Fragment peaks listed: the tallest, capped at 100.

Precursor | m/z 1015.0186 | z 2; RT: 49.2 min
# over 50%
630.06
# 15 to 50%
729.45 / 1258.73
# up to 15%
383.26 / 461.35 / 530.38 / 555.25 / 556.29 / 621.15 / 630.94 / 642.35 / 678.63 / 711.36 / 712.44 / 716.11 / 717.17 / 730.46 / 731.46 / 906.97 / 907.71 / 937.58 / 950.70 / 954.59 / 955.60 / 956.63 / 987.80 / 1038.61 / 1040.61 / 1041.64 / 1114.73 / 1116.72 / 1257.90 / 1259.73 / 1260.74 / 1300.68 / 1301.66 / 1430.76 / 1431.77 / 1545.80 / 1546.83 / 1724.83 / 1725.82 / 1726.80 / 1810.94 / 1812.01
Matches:
1) [+42.0106]-SSPGIDGDPK[+304.2054]PSC[+57.0215]LPR (90%)
Calculated mass: 2028.0253 Da | Share of listed intensity explained: 68% | Backbone bonds with an ion: 6 of 15
Peak annotations: 630.06 = y8²⁺, 716.11 = y10²⁺, 729.45 = y6, 730.46 = y6 M+1, 906.97 = y14²⁺, 950.70 = y15²⁺, 1258.73 = y8, 1259.73 = y8 M+1, 1300.68 = b10, 1301.66 = b10 M+1, 1545.80 = y11, 1546.83 = y11 M+1

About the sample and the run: The specimen is from Rattus rattus. Conditions of this sample: material: INS-1E insulinoma cells; strain: INS-1E. Protein cleavage by trypsin. Setup: LTQ Orbitrap Velos, CID. Low-resolution MS/MS; allow 0.5 m/z on fragment masses.